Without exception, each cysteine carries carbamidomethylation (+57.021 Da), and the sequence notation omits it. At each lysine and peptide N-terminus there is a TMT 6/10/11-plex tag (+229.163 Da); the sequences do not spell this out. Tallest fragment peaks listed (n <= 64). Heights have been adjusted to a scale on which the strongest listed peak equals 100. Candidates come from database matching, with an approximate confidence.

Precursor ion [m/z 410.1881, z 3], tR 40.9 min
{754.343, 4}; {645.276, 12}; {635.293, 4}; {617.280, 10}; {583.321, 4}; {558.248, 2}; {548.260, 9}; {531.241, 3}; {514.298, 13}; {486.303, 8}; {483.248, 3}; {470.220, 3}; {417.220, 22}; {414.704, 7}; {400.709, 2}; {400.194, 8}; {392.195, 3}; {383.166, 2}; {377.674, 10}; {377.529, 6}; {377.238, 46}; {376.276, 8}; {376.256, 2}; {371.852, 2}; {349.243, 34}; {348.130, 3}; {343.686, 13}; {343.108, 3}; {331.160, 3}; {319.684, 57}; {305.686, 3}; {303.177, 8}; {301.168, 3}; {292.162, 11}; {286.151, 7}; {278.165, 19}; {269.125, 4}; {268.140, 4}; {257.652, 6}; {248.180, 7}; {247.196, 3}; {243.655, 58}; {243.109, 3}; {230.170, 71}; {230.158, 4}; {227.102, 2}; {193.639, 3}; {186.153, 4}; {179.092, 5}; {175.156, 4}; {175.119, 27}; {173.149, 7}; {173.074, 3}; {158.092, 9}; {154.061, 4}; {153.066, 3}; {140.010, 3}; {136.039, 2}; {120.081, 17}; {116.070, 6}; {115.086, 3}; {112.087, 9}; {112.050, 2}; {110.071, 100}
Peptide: FHS(+79.97)MNQR - very strong
Theoretical neutral mass: 1227.5423 Da; Backbone bonds with an ion: 6 of 6; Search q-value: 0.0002; Protein match: Epidermal growth factor receptor kinase substrate 8-like protein 2 (EPS8L2, Q9H6S3); Protein positions: 704-710; Organism: Homo sapiens; Residues the ladder does not order: none
Assignments: 110.071 -> imm(H); 112.087 -> imm(R-17); 120.081 -> imm(F); 158.092 -> y1-17; 175.119 -> y1; 230.170 -> tag ion; 243.109 -> int(NQ); 257.652 -> b2^2+; 286.151 -> y2-17; 292.162 -> b3-98^2+; 303.177 -> y2; 349.243 -> a1; 377.238 -> b1; 377.529 -> prec-98^3+; 377.674 -> y6-98^2+; 400.194 -> y3-17; 414.704 -> b5-98^2+; 417.220 -> y3; 486.303 -> a2; 514.298 -> b2; 548.260 -> y4; 583.321 -> b3-98; 617.280 -> y5-98; 754.343 -> y6-98

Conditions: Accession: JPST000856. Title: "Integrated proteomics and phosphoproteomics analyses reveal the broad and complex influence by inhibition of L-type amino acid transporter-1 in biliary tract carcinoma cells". The sample under study is from Homo sapiens. Conditions of this sample: strain: HuCCT1; material: biliary tract cancer cells; extract: IMAC phosphopeptide enrichment. Proteins were digested with trypsin. These spectra were measured on Q Exactive.